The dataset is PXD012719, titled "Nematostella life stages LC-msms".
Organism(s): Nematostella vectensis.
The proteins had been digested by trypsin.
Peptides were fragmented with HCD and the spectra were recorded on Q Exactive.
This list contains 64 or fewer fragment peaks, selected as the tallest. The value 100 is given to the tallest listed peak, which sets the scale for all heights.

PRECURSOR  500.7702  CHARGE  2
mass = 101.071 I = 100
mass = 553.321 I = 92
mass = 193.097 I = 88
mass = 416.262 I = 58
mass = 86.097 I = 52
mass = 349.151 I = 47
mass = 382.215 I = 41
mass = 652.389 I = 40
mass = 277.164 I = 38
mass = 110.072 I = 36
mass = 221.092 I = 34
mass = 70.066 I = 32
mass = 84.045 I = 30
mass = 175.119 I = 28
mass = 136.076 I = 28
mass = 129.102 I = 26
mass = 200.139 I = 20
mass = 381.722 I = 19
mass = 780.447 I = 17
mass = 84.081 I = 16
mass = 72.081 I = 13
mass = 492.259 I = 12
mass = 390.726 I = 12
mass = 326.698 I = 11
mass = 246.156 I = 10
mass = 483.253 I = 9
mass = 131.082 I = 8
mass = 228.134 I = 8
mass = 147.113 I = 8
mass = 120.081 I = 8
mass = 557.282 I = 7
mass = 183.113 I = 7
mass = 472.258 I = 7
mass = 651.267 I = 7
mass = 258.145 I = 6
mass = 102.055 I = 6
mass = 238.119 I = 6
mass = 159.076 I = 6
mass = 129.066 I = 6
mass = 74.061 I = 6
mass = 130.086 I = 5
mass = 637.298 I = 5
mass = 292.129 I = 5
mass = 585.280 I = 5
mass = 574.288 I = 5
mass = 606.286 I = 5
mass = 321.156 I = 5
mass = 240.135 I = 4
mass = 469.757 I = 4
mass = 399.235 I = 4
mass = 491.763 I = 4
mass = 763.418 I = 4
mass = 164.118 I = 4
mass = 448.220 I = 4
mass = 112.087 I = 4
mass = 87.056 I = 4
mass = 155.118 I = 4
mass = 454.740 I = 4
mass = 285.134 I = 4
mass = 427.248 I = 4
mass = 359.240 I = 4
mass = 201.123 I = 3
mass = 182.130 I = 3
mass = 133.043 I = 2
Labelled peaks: {"y1 +R": 175.12, "y2 +A": 246.16, "y3 +I": 359.24, "y4 +G": 416.26, "y5 +H": 553.32, "y5^2": 277.16, "y6 +V": 652.39, "y6^2": 326.70, "y7 +Q": 780.45, "y7^2": 390.73, "y8^2 +Y": 472.26, "b2 +GY": 221.09, "b3 +Q": 349.15, "b4 +V": 448.22, "b5 +H": 585.28, "y4-NH3": 399.24, "y7-NH3": 763.42, "y7-NH3^2": 382.22, "a2": 193.10, "a3": 321.16, "a5": 557.28, "precursor-H2O^2": 491.76, "precursor-NH3^2": 492.26, "internal-QV-CO": 200.14, "internal-QV": 228.13, "internal-YQ": 292.13, "imm(V)": 72.08, "imm(Q-NH3)": 84.05, "imm(L/I)": 86.10, "imm(Q)": 101.07, "imm(H)": 110.07, "imm(R-NH3)": 112.09, "imm(Y)": 136.08}
What it could be:
1) GYQVHGIAR (confidence 0.99)
Calculated monoisotopic mass: 999.5250 Da
Error: +0.8 ppm
Cleavages seen: 8 of 8
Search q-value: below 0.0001
Measured neutral mass: 999.526 Da